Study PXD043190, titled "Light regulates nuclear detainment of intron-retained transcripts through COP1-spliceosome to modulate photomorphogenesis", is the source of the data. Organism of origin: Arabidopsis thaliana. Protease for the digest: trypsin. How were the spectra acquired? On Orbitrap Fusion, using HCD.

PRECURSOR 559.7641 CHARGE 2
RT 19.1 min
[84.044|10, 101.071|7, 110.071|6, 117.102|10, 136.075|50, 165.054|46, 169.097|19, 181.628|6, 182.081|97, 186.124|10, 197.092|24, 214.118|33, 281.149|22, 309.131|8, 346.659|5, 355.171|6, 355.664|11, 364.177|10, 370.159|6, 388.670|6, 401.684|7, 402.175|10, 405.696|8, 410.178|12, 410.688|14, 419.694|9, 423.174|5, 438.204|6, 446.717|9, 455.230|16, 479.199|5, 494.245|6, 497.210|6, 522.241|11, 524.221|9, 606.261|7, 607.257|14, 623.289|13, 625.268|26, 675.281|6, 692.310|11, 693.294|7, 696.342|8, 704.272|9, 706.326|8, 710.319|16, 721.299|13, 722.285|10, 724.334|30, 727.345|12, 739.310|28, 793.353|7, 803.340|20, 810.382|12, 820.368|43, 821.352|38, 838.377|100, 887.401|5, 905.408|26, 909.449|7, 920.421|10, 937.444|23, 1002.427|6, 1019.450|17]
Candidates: {"VNGGGHTSQVY": "almost certain, 99%"}
Precursor mass error: -1.4 ppm
Share of listed intensity explained: 63%
Bonds covered: 7 of 10
Measured neutral mass: 1117.514 Da
Specificity: one end was not made by the enzyme
Stretches of unproven order: G3-H6
Peak annotations:
[84.044|10 imm(Q-NH3), 101.071|7 imm(Q), 110.071|6 imm(H), 117.102|10 ?, 136.075|50 imm(Y), 165.054|46 ?, 169.097|19 ?, 181.628|6 ?, 182.081|97 y1, 186.124|10 a2, 197.092|24 b2-NH3, 214.118|33 b2, 281.149|22 y2, 309.131|8 internal GGGH, 346.659|5 b8-H2O²⁺, 355.171|6 ?, 355.664|11 b8²⁺, 364.177|10 ?, 370.159|6 ?, 388.670|6 ?, 401.684|7 ?, 402.175|10 ?, 405.696|8 ?, 410.178|12 ?, 410.688|14 b9-H2O²⁺, 419.694|9 b9²⁺, 423.174|5 ?, 438.204|6 ?, 446.717|9 ?, 455.230|16 ?, 479.199|5 ?, 494.245|6 a6, 497.210|6 ?, 522.241|11 b6, 524.221|9 ?, 606.261|7 b7-NH3, 607.257|14 ?, 623.289|13 b7, 625.268|26 ?, 675.281|6 ?, 692.310|11 b8-H2O, 693.294|7 b8-NH3, 696.342|8 ?, 704.272|9 ?, 706.326|8 ?, 710.319|16 b8, 721.299|13 ?, 722.285|10 ?, 724.334|30 ?, 727.345|12 ?, 739.310|28 ?, 793.353|7 ?, 803.340|20 ?, 810.382|12 a9, 820.368|43 b9-H2O, 821.352|38 b9-NH3, 838.377|100 b9, 887.401|5 y9-H2O, 905.408|26 y9, 909.449|7 a10, 920.421|10 b10-NH3, 937.444|23 b10, 1002.427|6 y10-NH3, 1019.450|17 y10]